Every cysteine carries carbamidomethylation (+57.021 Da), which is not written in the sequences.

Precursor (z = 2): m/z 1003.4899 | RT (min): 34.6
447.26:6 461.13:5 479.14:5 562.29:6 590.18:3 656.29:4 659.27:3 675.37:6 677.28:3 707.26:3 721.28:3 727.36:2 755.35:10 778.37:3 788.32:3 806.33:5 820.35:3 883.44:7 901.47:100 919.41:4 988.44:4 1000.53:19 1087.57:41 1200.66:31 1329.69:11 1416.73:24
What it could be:
1. VVEDM[Oxidation]SELSVPELDSNVK (prob. 99%)
PTMs: oxidation on M5; Chemical formula: C84H140N20O34S; Theoretical neutral mass: 2004.9562 Da; Intensity explained: 88%; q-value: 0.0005; Measured neutral mass: 2004.965 Da; Order not fixed by the main ion series: V1-M5, P11-E12, S15-K18
Interpreted peaks: 447.26 y_4, 562.29 y_5, 675.37 y_6, 901.47 y_8, 1000.53 y_9, 1087.57 y_10, 1200.66 y_11, 1329.69 y_12, 1416.73 y_13, 677.28 b_6, 806.33 b_7, 919.41 b_8, 883.44 y_8-18, 659.27 b_6-18, 788.32 b_7-18, 988.44 b_9-18, 656.29 PELDSN internal

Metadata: The sample was obtained from Arabidopsis thaliana. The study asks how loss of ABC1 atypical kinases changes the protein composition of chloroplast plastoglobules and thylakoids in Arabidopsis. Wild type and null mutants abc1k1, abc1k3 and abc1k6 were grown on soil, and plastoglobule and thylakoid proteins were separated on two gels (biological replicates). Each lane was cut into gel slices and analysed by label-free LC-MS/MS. Recorded for this sample: strain: Col-0; time: 2.5 weeks growth; medium: soil, 16 hour photoperiod. The proteins were cleaved with trypsin. Which instrument? Q Exactive.